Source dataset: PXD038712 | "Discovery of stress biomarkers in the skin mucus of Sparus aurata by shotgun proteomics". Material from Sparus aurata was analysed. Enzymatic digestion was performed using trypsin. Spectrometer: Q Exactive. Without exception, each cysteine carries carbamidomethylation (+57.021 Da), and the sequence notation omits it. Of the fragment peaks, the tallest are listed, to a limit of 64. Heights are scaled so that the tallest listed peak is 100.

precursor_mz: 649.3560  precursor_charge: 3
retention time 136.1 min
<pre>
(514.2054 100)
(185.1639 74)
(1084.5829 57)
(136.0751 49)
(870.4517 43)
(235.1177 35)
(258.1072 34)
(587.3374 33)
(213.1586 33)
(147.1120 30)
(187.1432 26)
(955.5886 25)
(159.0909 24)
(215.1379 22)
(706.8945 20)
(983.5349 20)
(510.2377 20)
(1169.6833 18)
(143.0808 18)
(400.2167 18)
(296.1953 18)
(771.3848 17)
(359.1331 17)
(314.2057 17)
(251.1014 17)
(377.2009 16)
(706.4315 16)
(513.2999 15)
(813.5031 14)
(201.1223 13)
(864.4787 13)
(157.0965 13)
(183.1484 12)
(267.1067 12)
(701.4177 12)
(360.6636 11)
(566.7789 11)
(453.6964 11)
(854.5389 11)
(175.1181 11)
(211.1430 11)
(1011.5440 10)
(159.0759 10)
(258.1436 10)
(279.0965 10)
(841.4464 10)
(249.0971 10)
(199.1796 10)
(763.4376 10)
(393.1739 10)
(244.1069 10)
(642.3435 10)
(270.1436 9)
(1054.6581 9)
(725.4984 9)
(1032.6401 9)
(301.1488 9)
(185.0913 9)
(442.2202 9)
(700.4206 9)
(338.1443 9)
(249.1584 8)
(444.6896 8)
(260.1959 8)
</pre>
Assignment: AADYLGWDVTELRPVLK [0.90]
PTMs: none; Theoretical neutral mass: 1945.0309 Da; Backbone bonds with an ion: 11 of 16; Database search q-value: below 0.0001; Organism: Sparus aurata; Precursor neutral mass: 1945.046 Da; Order taken from the database: G6-W7, L12-V15
Ion assignments:
- 136.08: imm. Y
- 143.08: b(2)
- 147.11: y(1)
- 159.09: imm. W
- 258.11: b(3)
- 260.20: y(2)
- 359.13: GWD internal
- 706.89: y(12)++
- 725.50: y(6)
- 763.44: y(13)++
- 854.54: y(7)
- 955.59: y(8)
- 1054.66: y(9)
- 1169.68: y(10)